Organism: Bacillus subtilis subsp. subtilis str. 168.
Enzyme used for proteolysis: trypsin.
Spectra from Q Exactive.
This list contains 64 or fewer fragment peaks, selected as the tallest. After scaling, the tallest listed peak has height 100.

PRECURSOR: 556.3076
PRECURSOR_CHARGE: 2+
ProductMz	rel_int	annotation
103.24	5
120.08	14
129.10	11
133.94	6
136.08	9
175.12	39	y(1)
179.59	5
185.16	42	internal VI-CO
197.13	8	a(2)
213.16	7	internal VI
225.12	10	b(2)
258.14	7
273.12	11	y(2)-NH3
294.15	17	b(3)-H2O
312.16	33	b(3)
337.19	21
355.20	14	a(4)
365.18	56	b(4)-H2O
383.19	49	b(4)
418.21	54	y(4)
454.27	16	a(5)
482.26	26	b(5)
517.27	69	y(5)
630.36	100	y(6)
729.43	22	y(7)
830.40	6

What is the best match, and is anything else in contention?
(-17.03)-QISAVIVGADR
Reliability: secure
Not ruled out: -

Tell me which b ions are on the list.
b2, b3, b4 and b5.